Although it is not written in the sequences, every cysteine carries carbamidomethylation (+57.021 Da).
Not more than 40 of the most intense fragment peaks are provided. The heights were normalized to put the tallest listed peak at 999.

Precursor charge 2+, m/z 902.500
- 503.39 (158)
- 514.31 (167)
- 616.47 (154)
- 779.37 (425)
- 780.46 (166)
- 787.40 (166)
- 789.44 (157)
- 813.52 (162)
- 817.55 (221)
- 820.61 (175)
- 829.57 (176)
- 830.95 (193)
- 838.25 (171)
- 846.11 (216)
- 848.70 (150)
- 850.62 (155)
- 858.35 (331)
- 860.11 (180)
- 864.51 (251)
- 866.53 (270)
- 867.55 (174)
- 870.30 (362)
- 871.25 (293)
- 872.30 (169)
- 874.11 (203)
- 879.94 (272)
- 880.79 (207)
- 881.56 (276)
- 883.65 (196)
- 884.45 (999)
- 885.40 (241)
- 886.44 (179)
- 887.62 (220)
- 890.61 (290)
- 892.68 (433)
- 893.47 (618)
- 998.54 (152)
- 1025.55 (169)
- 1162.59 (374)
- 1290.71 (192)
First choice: ASLELQGNVIYLEVQK
Confidence: probable, 90%
PTMs: none | Chemical formula: C81H134N20O26 | Monoisotopic mass: 1802.9778 Da | Precursor neutral mass: 1802.985 Da | Stretches of unproven order: A1-L5, G7-N8, E13-K16
Peak identities: {"y4+": 503.39, "b5+": 514.31, "y5+": 616.47, "y6+": 779.37, "y6+ 13C": 780.46, "b8+": 813.52, "y7+": 892.68, "precursor-H2O++": 893.47, "b10+": 1025.55, "y10+": 1162.59, "y11+": 1290.71}

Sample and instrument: How were the spectra acquired? On Orbitrap Fusion ETD, using CID. Fragment masses are of low resolution, good to about 0.5 m/z. These are synthetic peptides, not a digest.